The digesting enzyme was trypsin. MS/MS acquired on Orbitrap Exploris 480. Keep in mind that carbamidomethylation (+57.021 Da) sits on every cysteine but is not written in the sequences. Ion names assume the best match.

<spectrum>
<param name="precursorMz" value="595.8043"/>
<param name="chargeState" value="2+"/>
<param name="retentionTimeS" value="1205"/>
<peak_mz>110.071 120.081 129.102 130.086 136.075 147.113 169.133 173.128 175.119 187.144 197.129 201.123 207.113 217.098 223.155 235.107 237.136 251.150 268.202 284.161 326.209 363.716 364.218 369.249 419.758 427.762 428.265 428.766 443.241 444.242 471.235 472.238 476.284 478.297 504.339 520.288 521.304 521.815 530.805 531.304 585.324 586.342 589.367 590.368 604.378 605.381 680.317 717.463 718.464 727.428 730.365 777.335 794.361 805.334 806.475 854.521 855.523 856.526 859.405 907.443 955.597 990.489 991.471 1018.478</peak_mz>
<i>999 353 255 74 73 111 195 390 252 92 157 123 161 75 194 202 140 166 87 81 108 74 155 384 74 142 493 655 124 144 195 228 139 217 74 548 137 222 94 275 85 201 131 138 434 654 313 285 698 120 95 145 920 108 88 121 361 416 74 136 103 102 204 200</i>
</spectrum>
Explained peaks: 175.119 y1 +R; 520.288 y4 +PFT; 680.317 y5 +C; 794.361 y6 +N; 907.443 y7 +I; 990.489 y8 +T(-18.01); 201.123 b2 +TV; 284.161 b3 +T(-18.01); 777.335 y6-NH3; 173.128 a2; 120.081 imm. F
Proposed peptide: TVT(-18.01)INCPFTR
Confidence: probable
Not ruled out: none in contention
PTMs: dehydration on T3; Elemental formula: C52H83N15O15S; Calculated mass: 1189.5914 Da; Bonds covered: 6 of 9; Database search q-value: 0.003; Residues the ladder does not order: T1-V2, P7-T9